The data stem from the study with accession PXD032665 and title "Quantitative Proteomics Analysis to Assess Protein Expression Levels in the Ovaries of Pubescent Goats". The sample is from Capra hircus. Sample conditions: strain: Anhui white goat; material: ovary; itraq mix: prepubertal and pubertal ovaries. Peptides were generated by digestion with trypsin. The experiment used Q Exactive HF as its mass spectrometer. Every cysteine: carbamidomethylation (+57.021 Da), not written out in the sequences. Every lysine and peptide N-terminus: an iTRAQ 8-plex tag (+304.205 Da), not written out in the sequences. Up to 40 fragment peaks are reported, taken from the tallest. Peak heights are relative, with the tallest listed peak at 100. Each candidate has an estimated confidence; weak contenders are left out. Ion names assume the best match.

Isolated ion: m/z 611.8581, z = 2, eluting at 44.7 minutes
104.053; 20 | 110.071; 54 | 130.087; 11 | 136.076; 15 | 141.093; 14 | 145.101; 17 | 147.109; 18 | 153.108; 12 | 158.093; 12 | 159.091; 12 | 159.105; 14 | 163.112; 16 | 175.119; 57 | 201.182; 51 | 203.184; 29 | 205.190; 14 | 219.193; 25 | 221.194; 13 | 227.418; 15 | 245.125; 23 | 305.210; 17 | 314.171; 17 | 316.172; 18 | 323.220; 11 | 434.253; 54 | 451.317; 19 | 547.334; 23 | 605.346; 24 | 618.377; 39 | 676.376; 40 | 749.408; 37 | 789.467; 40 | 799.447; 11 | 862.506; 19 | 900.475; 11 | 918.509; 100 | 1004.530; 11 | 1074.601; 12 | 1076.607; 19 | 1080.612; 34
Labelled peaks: y1 at 175.119, y5 at 605.346, y6 at 676.376, y7 at 789.467, b1 at 434.253, b2 at 547.334, b3 at 618.377, b4 at 749.408, b5 at 862.506, y1-NH3 at 158.093, y2-NH3 at 245.125, imm. M at 104.053
Putative IDs:
1. EIAMLVSR [confident]
Modifications: only the fixed ones; Formula: C46[13C]7H95N14[15N]O15S; Calculated mass: 1221.7058 Da; Cleavages seen: 6 of 7; Neutral mass: 1221.702 Da; Order not shown by the fragments: V6-S7